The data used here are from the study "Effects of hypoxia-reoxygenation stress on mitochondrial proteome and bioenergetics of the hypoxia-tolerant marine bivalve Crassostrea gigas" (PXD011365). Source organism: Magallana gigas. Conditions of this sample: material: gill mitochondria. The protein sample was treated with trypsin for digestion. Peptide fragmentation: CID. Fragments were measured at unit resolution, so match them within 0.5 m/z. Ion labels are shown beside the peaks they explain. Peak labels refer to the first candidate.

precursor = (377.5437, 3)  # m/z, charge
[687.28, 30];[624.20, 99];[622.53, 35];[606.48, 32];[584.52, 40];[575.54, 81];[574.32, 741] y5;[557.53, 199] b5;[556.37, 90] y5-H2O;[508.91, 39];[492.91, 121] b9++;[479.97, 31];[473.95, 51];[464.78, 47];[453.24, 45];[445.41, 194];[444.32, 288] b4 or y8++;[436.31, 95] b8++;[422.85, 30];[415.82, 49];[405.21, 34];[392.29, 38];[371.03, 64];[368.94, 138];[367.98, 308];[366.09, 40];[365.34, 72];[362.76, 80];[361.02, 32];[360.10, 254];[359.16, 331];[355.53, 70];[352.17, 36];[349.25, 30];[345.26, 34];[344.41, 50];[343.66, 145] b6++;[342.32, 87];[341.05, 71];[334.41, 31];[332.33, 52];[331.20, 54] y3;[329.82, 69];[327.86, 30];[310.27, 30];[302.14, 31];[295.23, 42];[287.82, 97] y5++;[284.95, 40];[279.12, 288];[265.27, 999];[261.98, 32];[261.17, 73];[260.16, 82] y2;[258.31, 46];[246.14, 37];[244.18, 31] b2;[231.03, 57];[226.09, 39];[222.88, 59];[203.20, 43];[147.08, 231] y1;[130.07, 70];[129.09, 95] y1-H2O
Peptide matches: {"SREAIENALK": 0.99}
Mods: none | Chemical formula: C47H83N15O17 | Calculated monoisotopic mass: 1129.6091 Da | Share of listed intensity explained: 33% | Bond coverage: 6 of 9 | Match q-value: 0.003 | Observed mass: 1129.609 Da | Order taken from the database: S1-R2, E3-I5